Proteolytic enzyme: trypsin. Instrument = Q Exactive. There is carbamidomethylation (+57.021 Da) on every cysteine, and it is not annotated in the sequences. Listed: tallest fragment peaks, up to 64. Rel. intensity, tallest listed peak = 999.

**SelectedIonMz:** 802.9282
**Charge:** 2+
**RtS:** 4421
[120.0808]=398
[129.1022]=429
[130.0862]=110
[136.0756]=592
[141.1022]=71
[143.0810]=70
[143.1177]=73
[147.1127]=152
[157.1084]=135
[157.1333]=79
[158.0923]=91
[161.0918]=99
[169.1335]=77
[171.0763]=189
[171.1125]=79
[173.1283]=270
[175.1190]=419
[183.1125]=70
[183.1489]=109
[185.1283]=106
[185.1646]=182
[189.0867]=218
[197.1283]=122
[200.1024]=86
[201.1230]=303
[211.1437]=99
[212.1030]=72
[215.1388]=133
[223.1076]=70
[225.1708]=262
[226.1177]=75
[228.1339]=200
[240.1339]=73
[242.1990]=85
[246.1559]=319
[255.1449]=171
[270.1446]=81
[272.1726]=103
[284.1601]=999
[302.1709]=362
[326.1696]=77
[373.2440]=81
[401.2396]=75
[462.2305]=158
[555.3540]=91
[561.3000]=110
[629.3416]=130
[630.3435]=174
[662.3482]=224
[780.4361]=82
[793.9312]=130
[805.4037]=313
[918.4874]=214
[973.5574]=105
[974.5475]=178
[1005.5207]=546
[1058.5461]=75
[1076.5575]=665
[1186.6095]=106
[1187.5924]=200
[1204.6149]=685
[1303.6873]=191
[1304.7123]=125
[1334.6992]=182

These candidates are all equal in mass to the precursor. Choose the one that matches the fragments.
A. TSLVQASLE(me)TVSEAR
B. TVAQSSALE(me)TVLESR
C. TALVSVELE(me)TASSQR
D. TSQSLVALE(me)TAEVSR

TSLVQASLE(me)TVSEAR, listed as A. b and y ions matched: 14 for A, 2 for B, 1 for C and 6 for D.

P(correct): 0.90
Fragment matches:
ion	m/z
y1-H2O	157.1084
y1-NH3	158.0923
a2	161.0918
b2-H2O	171.0763
internal SL-CO	173.1283
y1	175.1190
internal SL-H2O	183.1125
b2	189.0867
internal QA	200.1024
internal SL	201.1230
internal VQ	228.1339
y2	246.1559
b3-H2O	284.1601
b3	302.1709
a4	373.2440
b4	401.2396
y4	462.2305
y5	561.3000
y6	662.3482
y7	805.4037
y8	918.4874
y9	1005.5207
y10-H2O	1058.5461
y10	1076.5575
y11-H2O	1186.6095
y11-NH3	1187.5924
y11	1204.6149
y12	1303.6873